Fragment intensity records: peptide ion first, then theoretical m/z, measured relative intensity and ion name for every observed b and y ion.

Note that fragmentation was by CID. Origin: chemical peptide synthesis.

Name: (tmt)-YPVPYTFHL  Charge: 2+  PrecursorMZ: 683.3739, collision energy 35
```text
269.161 21 <y2>
393.234 19 <b1>
416.229 6 <y3>
490.286 2 <b2>
517.277 7 <y4>
589.355 48 <b3>
617.827 100 <b8++>
777.393 23 <y6>
849.471 17 <b5>
950.518 28 <b6>
973.514 20 <y8>
1097.587 91 <b7>
```

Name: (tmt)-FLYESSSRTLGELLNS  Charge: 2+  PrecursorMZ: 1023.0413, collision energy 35
```text
377.239 12 <b1>
490.323 15 <b2>
600.317 3 <b8++>
650.840 2 <b9++>
653.386 11 <b3>
707.382 3 <b10++>
735.893 5 <b11++>
745.409 1 <y7>
782.429 22 <b4>
800.414 66 <b12++>
834.926 3 <y15++>
846.457 1 <y8>
856.956 66 <b13++>
869.461 8 <b5>
913.498 69 <b14++>
956.493 11 <b6>
970.520 100 <b15++>
1002.558 4 <y9>
1043.525 2 <b7>
1089.590 5 <y10>
1176.622 6 <y11>
1199.626 5 <b8>
1263.654 22 <y12>
1300.673 3 <b9>
1392.697 12 <y13>
1413.758 8 <b10>
1470.779 2 <b11>
1555.760 14 <y14>
1599.822 7 <b12>
1668.844 12 <y15>
1712.906 3 <b13>
1825.990 2 <b14>
```

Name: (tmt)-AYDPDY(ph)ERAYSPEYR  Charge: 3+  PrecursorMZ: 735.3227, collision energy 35
```text
301.207 2 <b1>
338.182 17 <y2>
464.271 3 <b2>
521.259 3 <y8++>
564.278 4 <y4>
579.298 64 <b3>
651.310 4 <y5>
660.279 3 <b8++>
695.798 3 <b9++>
707.295 27 <y10++>
764.809 9 <y11++>
777.329 4 <b10++>
791.377 9 <b5>
813.335 100 <y12++>
814.373 19 <y6>
820.845 2 <b11++>
870.849 2 <y13++>
885.410 7 <y7>
933.893 38 <b13++>
952.380 2 <y14++>
1015.425 4 <b14++>
1163.450 1 <b7>
```

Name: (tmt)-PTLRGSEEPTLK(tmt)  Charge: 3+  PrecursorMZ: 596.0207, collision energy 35
```text
344.234 6 <y4++>
349.232 5 <b4++>
376.276 20 <y1>
421.258 4 <b6++>
428.271 2 <b2>
473.276 1 <y6++>
485.780 40 <b7++>
489.360 13 <y2>
541.355 8 <b3>
545.303 1 <y8++>
550.301 100 <b8++>
623.354 2 <y9++>
649.351 9 <b10++>
679.896 2 <y10++>
687.460 70 <y4>
697.456 3 <b4>
705.893 6 <b11++>
730.420 4 <y11++>
816.503 67 <y5>
945.545 2 <y6>
970.552 2 <b7>
1032.578 1 <y7>
1089.599 3 <y8>
1099.594 6 <b8>
1410.779 2 <b11>
```

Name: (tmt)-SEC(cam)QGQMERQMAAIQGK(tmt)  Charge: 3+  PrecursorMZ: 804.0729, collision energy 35
```text
317.202 17 <b1>
376.276 30 <y1>
433.297 67 <y2>
446.245 33 <b2>
474.281 3 <y7++>
561.356 80 <y3>
606.275 20 <b3>
616.361 97 <y9++>
668.303 60 <b9++>
674.440 60 <y4>
680.882 10 <y10++>
732.332 40 <b10++>
734.334 33 <b4>
745.477 70 <y5>
746.402 43 <y11++>
791.356 10 <b5>
810.432 7 <y12++>
816.514 37 <y6>
833.371 63 <b12++>
838.942 43 <y13++>
868.889 100 <b13++>
902.972 27 <y14++>
919.414 53 <b6>
925.431 57 <b14++>
947.555 27 <y7>
982.987 73 <y15++>
989.461 73 <b15++>
1017.971 17 <b16++>
1047.508 37 <y16++>
1050.455 33 <b7>
1075.613 30 <y8>
1179.497 40 <b8>
1231.714 7 <y9>
1335.598 3 <b9>
1736.772 3 <b13>
1849.856 3 <b14>
```

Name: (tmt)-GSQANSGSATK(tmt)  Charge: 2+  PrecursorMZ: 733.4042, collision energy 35
```text
287.192 20 <b1>
346.711 16 <y5++>
374.224 34 <b2>
376.276 88 <y1>
477.323 70 <y2>
482.767 7 <y8++>
502.282 66 <b3>
546.796 2 <y9++>
548.361 41 <y3>
573.319 61 <b4>
590.312 14 <y10++>
635.393 52 <y4>
687.362 100 <b5>
692.414 93 <y5>
774.394 48 <b6>
779.446 79 <y6>
831.416 43 <b7>
893.489 89 <y7>
918.448 52 <b8>
964.526 96 <y8>
989.485 73 <b9>
1090.533 75 <b10>
1092.585 29 <y9>
1179.617 29 <y10>
```

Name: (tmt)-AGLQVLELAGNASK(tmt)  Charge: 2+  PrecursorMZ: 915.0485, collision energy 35
```text
301.207 11 <b1>
358.229 18 <b2>
376.276 23 <y1>
445.269 3 <y7++>
463.308 29 <y2>
471.313 35 <b3>
534.345 21 <y3>
599.371 95 <b4>
648.388 18 <y4>
679.896 1 <y11++>
698.440 83 <b5>
705.409 97 <y5>
736.438 5 <y12++>
764.948 1 <y13++>
776.446 87 <y6>
811.524 67 <b6>
889.530 74 <y7>
940.567 100 <b7>
1018.573 61 <y8>
1053.651 73 <b8>
1124.688 68 <b9>
1131.657 83 <y9>
1181.709 14 <b10>
1230.725 40 <y10>
1295.752 15 <b11>
1358.784 21 <y11>
1366.789 17 <b12>
1453.821 10 <b13>
1471.868 10 <y12>
1528.890 13 <y13>
```

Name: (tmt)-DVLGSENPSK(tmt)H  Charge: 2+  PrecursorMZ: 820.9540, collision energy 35
```text
345.197 29 <b1>
406.235 1 <y5++>
444.266 18 <b2>
513.335 9 <y2>
514.272 5 <y7++>
542.783 16 <y8++>
557.350 28 <b3>
600.367 29 <y3>
614.371 18 <b4>
648.859 15 <y10++>
697.419 38 <y4>
701.403 14 <b5>
743.419 91 <b10++>
811.462 100 <y5>
830.446 10 <b6>
940.505 16 <y6>
944.489 30 <b7>
1027.537 6 <y7>
1041.541 5 <b8>
1084.558 27 <y8>
1128.573 8 <b9>
1197.642 12 <y9>
1296.711 15 <y10>
1485.831 24 <b10>
```

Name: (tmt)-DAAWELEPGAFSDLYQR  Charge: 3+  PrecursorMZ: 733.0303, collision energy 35
```text
303.178 2 <y2>
345.197 3 <b1>
416.234 2 <b2>
464.730 2 <y7++>
466.241 5 <y3>
487.271 5 <b3>
500.248 1 <y8++>
528.759 2 <y9++>
577.285 100 <y10++>
579.325 4 <y4>
641.807 3 <y11++>
673.351 9 <b4>
694.352 8 <y5>
698.349 3 <y12++>
762.870 1 <y13++>
781.384 9 <y6>
802.393 23 <b5>
855.910 1 <y14++>
915.477 6 <b6>
928.452 12 <y7>
999.489 3 <y8>
1044.520 48 <b7>
1056.511 2 <y9>
1153.564 23 <y10>
```

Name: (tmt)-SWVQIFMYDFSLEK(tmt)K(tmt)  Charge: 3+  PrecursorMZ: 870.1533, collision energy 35
```text
317.202 6 <b1>
367.270 7 <y2++>
376.276 19 <y1>
431.792 6 <y3++>
488.334 7 <y4++>
503.282 13 <b2>
531.850 5 <y5++>
602.350 22 <b3>
605.384 100 <y6++>
662.897 10 <y7++>
730.409 27 <b4>
733.534 16 <y2>
744.429 10 <y8++>
809.949 16 <y9++>
843.493 34 <b5>
862.576 11 <y3>
883.484 19 <y10++>
940.026 18 <y11++>
975.660 7 <y4>
990.561 20 <b6>
1004.055 33 <y12++>
1053.589 16 <y13++>
1062.692 13 <y5>
1117.092 11 <b14++>
1121.602 13 <b7>
1146.629 17 <y14++>
1209.761 12 <y6>
1284.665 13 <b8>
1324.788 9 <y7>
1399.692 27 <b9>
1487.851 4 <y8>
1546.760 2 <b10>
1618.891 1 <y9>
1765.960 2 <y10>
1875.919 3 <b13>
```